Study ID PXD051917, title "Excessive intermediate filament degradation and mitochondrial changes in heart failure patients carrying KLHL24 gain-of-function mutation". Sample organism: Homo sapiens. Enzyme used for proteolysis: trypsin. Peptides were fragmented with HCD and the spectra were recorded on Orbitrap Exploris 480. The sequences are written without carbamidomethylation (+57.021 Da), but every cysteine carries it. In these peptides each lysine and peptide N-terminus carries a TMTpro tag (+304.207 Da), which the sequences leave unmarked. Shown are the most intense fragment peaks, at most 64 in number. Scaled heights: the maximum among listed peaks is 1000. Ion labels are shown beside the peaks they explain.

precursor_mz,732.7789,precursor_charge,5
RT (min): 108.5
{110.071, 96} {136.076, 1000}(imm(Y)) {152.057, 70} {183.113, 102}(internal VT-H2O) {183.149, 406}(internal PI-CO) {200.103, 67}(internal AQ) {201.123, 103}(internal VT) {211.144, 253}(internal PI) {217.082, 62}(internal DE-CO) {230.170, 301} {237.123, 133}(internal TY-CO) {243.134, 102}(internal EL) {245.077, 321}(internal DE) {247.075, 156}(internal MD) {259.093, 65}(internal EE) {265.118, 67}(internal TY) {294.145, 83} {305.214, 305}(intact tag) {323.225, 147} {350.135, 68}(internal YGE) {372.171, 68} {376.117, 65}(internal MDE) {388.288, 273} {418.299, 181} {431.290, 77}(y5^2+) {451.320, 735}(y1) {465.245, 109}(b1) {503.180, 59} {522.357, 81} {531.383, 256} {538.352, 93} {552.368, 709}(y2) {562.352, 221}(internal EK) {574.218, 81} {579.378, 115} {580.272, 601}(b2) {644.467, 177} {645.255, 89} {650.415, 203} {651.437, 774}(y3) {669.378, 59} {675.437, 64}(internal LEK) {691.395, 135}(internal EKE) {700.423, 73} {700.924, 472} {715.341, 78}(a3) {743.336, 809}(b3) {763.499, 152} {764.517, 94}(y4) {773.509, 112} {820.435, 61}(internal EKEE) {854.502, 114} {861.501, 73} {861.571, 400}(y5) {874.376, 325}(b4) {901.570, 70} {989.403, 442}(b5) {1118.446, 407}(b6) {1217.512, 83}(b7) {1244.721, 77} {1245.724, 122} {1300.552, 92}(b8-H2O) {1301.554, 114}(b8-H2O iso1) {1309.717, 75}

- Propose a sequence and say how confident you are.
  CDYMDEVTYGELEKEEAQPIVTK - 0.99

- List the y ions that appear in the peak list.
  y1, y2, y3, y4 and y5.

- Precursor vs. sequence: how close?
  Calculated m/z: 732.7786; error: +0.4 ppm.

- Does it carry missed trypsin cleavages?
  1 altogether: after K14.